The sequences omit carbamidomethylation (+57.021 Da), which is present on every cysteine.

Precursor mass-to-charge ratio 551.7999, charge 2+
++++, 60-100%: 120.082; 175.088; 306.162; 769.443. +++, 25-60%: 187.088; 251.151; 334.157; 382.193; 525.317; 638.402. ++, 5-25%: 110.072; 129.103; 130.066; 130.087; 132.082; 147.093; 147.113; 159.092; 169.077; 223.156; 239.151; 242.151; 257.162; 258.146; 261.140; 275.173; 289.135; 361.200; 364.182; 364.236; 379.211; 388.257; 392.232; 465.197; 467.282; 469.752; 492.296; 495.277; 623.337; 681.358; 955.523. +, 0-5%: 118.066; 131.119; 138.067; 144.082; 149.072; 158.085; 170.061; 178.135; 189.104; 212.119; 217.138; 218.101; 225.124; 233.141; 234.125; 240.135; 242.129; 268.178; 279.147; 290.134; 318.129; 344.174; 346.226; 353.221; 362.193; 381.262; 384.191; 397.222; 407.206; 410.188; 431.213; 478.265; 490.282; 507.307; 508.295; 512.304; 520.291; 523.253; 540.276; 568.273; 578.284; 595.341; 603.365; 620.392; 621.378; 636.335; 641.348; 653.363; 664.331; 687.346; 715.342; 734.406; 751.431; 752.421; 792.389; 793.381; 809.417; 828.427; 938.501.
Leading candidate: FWMLHLQK (99%)
Elemental formula: C54H79N13O10S
Calculated monoisotopic mass: 1101.5794 Da
Backbone bonds with an ion: 7 of 7
Protein match: Izumo sperm-egg fusion protein 1 (IZUMO1, Q8IYV9)
Position in protein: 112-119
Protein's organism: Homo sapiens
Peak identities:
mz,ion
120.082,immonium F
306.162,a2
769.443,y6
382.193,internal MLH
334.157,b2
251.151,internal LH
525.317,y4
638.402,y5
495.277,internal MLHL
388.257,y3
159.092,immonium W
364.236,internal LHL
258.146,y2-NH3
110.072,immonium H
129.103,y1-H2O
955.523,y7
275.173,y2
257.162,y2-H2O
147.113,y1
379.211,internal HLQ
130.087,y1-NH3
223.156,internal LH-CO
469.752,y7-NH3++
242.151,internal LQ
465.197,b3
492.296,internal LHLQ
290.134,internal WM-CO
507.307,y4-H2O
715.342,b5
752.421,y6-NH3
828.427,b6
318.129,internal WM
568.273,internal WMLH
478.265,y7++
508.295,y4-NH3
687.346,a5
431.213,internal WML
578.284,b4
621.378,y5-NH3
938.501,y7-NH3

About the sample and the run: Sample source (organism): Homo sapiens. Fragmentation was done with HCD.